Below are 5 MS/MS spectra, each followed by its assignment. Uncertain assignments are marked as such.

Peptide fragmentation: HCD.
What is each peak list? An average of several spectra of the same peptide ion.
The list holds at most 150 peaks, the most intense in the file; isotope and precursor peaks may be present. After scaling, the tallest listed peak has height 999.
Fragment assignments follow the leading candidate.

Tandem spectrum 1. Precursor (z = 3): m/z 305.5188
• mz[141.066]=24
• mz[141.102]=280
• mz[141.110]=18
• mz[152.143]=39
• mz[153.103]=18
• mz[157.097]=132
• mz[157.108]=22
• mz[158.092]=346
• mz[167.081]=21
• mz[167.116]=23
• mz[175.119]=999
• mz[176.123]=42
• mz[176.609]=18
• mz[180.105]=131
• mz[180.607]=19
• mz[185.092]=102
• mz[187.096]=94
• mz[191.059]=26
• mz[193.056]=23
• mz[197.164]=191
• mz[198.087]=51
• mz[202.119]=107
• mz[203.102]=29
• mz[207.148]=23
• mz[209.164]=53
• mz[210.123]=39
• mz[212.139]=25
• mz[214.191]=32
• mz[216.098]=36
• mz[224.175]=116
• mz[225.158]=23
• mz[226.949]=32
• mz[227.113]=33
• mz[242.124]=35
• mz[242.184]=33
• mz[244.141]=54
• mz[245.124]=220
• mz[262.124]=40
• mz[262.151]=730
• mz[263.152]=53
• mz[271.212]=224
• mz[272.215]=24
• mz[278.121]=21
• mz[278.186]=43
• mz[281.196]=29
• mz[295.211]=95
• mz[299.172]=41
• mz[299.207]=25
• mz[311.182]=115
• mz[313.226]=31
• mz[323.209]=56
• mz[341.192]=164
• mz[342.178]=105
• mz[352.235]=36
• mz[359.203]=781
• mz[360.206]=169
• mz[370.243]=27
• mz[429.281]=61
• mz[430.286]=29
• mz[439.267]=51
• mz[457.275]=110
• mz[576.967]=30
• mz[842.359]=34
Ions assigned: 175.119 y1 +R, 262.151 y2 +S, 359.203 y3 +P, 180.105 y3++, 242.184 b2 +KL, 313.226 b3 +A, 457.275 b5 +SG, 157.108 y1-H2O, 158.092 y1-NH3, 244.141 y2-H2O, 245.124 y2-NH3, 341.192 y3-H2O, 342.178 y3-NH3, 224.175 b2-H2O, 225.158 b2-NH3, 295.211 b3-H2O, 439.267 b5-H2O, 214.191 a2, 429.281 a5, 157.097 internal-GV, 167.081 internal-PS-H2O, 185.092 internal-PS, 198.087 internal-ASG-H2O, 216.098 internal-ASG, 176.123 y1 13C, 180.607 y3++ 13C, 263.152 y2 13C, 360.206 y3 13C, 430.286 a5 13C
Likeliest peptide: KLASGVPSR - 99%

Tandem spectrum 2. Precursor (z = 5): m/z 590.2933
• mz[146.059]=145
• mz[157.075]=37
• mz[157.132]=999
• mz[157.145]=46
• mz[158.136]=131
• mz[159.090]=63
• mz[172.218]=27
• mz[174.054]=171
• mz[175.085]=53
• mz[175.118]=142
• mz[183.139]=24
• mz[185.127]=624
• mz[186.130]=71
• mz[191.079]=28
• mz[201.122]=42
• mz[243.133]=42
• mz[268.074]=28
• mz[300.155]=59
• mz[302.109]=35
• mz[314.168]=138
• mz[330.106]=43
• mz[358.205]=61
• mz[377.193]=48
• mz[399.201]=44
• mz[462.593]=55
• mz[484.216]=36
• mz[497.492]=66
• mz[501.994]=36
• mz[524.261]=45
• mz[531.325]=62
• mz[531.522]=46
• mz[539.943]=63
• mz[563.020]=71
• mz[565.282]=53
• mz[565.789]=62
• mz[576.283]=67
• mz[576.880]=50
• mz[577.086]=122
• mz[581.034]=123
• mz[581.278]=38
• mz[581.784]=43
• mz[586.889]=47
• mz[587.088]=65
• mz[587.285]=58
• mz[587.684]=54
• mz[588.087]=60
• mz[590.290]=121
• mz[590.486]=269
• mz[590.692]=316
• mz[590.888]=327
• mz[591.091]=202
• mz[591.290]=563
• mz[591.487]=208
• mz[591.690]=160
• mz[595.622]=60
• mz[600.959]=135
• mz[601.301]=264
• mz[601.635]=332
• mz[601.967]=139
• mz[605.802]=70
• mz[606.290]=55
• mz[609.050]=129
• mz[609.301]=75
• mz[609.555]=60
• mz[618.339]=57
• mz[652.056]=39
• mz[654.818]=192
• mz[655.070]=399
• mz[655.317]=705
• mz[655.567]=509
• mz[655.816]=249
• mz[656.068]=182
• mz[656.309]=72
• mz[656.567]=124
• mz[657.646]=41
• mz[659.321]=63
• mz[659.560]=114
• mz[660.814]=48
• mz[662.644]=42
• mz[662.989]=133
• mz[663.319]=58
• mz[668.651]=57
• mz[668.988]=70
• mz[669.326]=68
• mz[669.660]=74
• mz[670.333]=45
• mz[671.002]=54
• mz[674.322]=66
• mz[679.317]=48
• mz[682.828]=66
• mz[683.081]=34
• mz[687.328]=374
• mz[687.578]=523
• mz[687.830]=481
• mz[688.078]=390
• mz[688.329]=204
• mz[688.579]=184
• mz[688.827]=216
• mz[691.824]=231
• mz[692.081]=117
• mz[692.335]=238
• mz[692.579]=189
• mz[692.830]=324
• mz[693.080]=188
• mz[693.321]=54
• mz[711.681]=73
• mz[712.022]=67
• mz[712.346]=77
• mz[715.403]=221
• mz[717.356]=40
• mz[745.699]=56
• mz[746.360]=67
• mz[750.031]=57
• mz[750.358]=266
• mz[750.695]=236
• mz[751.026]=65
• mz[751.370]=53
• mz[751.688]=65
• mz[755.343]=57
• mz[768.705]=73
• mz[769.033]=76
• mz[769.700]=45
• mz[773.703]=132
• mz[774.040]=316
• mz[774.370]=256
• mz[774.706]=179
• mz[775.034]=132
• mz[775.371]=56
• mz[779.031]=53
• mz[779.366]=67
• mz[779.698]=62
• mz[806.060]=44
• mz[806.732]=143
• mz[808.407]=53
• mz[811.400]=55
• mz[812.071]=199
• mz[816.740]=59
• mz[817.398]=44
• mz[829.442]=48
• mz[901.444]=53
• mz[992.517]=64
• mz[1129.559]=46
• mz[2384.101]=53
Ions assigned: 175.118 y1 +R, 531.325 y4 +LKD, 618.339 y5 +S, 715.403 y6 +P, 358.205 y6++, 829.442 y7 +N, 992.517 y8 +Y, 1129.559 y9 +H, 565.282 y9++, 377.193 y9+++, 711.681 y16+++, 750.031 y17+++ +D, 773.703 y18+++ +A, 811.400 y19+++ +L, 185.127 b2 +AL, 314.168 b3 +E, 157.132 a2, 586.889 precursor-NH3^5, 590.290 precursor^5, 300.155 internal-LAD, 159.090 imm. W, 158.136 a2 13C, 186.130 b2 13C, 565.789 y9++ 13C, 587.088 precursor-NH3^5 13C, 587.285 precursor-NH3^5 13C2, 590.486 precursor^5 13C, 590.692 precursor^5 13C2, 590.888 precursor^5 13C3, 712.022 y16+++ 13C, 712.346 y16+++ 13C2, 774.040 y18+++ 13C, 774.370 y18+++ 13C2, 774.706 y18+++ 13C3
Likeliest peptide: ALEW(ox)LADIW(ox)WDDK(ox)KHYNPSLKDR - 35%; ALEW(ox)LADIWW(ox)DDK(ox)KHYNPSLKDR - 30%; ALEWLADIW(ox)W(ox)DDK(ox)KHYNPSLKDR - 30%
Positional isomers that this scan does not fully resolve.

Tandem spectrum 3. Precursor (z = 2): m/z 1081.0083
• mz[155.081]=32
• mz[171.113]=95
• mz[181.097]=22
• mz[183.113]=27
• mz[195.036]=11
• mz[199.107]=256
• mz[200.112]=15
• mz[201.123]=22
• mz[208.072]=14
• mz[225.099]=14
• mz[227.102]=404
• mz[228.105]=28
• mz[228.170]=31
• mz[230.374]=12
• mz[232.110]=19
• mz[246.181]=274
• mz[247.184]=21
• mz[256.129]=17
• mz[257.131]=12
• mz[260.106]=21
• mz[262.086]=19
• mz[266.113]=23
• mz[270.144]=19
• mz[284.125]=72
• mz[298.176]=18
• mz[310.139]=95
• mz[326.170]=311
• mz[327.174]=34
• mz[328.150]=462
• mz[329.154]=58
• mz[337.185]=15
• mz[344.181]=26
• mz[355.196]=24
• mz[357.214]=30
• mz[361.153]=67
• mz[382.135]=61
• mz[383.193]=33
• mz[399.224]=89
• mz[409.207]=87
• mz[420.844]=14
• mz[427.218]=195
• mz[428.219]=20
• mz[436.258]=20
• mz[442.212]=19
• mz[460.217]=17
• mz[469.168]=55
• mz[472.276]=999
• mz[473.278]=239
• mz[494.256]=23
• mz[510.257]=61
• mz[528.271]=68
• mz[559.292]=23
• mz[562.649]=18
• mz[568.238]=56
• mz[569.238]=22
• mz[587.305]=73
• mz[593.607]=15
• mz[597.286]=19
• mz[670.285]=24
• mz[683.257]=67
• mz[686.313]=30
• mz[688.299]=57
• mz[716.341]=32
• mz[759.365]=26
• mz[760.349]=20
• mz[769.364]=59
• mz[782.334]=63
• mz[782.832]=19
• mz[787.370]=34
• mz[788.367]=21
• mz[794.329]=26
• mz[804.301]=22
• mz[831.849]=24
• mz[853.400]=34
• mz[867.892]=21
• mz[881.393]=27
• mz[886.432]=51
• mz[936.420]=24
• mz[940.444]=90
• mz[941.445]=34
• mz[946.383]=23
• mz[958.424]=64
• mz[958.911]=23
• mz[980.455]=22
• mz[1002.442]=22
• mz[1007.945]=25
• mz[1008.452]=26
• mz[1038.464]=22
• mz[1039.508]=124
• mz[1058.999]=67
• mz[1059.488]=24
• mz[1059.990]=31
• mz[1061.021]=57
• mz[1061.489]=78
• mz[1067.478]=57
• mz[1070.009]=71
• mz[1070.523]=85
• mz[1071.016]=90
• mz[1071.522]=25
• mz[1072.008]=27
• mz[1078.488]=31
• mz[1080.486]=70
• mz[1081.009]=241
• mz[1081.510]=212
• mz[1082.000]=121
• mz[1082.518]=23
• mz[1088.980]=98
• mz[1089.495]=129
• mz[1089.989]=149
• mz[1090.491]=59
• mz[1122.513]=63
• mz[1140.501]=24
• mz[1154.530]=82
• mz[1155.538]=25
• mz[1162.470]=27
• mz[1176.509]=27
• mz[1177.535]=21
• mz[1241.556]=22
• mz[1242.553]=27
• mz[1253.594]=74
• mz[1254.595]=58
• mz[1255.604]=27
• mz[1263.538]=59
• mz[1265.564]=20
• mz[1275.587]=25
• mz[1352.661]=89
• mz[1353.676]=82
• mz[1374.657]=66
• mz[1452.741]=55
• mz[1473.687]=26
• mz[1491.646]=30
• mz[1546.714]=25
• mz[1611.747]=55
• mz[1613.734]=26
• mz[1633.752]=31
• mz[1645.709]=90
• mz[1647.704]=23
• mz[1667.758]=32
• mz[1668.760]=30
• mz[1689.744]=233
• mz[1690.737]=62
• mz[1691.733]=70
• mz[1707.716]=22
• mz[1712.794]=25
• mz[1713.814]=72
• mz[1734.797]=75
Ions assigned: 246.181 y2 +VK, 472.276 y4 +PE, 587.305 y5 +D, 716.341 y6 +E, 853.400 y7 +H, 940.444 y8 +S, 1039.508 y9 +V, 1154.530 y10 +D, 1253.594 y11 +V, 1352.661 y12 +V, 1611.747 y14 +C(cam)V, 1712.794 y15 +T, 1122.513 b10, 1689.744 b15, 958.424 b17++ +PE, 1007.945 b18++ +V, 228.170 y2-H2O, 357.214 y3-H2O, 1081.009 precursor++, 326.170 internal-PEV, 361.153 internal-VTC(cam), 382.135 internal-HED, 427.218 internal-PEVT, 460.217 internal-VTC(cam)V, 469.168 internal-SHED, 686.313 internal-PEVTC(cam)V, 247.184 y2 13C, 327.174 internal-PEV 13C, 428.219 internal-PEVT 13C, 473.278 y4 13C, 941.445 y8 13C, 958.911 b17++ 13C, 1008.452 b18++ 13C, 1081.510 precursor++ 13C, 1082.000 precursor++ 13C2, 1082.518 precursor++ 13C3, 1155.538 y10 13C, 1254.595 y11 13C, 1255.604 y11 13C2, 1353.676 y12 13C, 1690.737 b15 13C, 1691.733 b15 13C2
Likeliest peptide: TPEVTC(cam)VVVDVSHEDPEVK, carrying a sodium ion in place of a proton (+21.982 Da) at an undetermined site - 99%

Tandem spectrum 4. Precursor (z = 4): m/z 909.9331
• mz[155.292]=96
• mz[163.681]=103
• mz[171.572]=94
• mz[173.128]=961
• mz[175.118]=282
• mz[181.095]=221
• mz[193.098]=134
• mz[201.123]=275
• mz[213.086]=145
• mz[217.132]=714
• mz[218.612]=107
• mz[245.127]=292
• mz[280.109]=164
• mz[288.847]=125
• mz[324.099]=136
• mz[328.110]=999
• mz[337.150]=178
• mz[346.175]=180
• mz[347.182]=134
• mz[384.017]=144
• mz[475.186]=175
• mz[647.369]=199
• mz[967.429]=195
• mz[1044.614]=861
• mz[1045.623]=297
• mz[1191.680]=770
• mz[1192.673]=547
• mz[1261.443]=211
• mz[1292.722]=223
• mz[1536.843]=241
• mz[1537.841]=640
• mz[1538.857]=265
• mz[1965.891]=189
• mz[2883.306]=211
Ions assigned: 175.118 y1 +R, 1044.614 y10, 1191.680 y11 +F, 1292.722 y12 +T, 1536.843 y14 +PF, 201.123 b2 +SL, 173.128 a2, 328.110 internal-PDD, 346.175 internal-PFT, 475.186 internal-PDDF, 1045.623 y10 13C, 1192.673 y11 13C
Likeliest peptide: SLQPDDFATYYC(cam)FQGSGYPFTFGGGTKVEIKR - 60%

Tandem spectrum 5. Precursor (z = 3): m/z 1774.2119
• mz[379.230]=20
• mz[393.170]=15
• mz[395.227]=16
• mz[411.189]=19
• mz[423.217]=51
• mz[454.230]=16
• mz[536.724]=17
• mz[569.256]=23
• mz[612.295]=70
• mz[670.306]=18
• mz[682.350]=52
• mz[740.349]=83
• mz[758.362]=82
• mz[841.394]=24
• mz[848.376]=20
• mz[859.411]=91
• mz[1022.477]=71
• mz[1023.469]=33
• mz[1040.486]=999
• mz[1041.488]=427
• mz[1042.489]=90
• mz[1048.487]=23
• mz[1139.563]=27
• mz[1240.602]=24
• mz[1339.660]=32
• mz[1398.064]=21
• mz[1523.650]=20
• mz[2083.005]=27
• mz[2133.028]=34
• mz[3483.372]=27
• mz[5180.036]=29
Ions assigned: 411.189 y3 +QTY, 569.256 y5 +GT, 682.350 y6 +L, 1040.486 y10, 1139.563 y11 +V, 1240.602 y12 +T, 1339.660 y13 +V, 848.376 b7, 1048.487 b9 +TV, 393.170 y3-H2O, 1022.477 y10-H2O, 2083.005 b40-NH3++, 423.217 internal-PEPV, 1023.469 y10-H2O 13C, 1041.488 y10 13C, 1042.489 y10 13C2
Likeliest peptide: DYFPEPVTVSWNSGALTSGVHTFPAVLQSSGLYSLSSVVTVPSSSLGTQTY - 60%